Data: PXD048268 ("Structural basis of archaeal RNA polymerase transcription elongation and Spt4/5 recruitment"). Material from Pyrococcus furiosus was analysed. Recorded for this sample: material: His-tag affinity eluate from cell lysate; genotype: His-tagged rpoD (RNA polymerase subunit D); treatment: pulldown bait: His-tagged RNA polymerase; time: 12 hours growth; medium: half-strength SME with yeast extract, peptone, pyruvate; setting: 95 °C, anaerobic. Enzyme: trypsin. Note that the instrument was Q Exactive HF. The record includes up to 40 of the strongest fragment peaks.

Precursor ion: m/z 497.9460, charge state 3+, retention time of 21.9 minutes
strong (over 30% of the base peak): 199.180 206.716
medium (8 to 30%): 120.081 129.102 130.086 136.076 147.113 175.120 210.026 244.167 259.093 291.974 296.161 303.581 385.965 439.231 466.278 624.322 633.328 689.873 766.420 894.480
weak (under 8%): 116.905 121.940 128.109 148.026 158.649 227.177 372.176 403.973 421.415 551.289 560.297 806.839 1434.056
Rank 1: ILEELQGKDKYR
Match confidence: high
Mods: none
Monoisotopic mass: 1490.8093 Da
Error: +4.6 ppm
Explained intensity: 48%
Protein's organism: Pyrococcus furiosus
Order taken from the database: E3-L5, G7-D9, K10-Y11
Labelled peaks:
136.076: imm Y
175.120: y1+
199.180: a2+
227.177: b2+
259.093: int EE
372.176: int LEE
439.231: y7-NH3++
466.278: y3+
560.297: y9-NH3++
624.322: y10-H2O++
633.328: y10++
689.873: y11++
766.420: y6+
894.480: y7+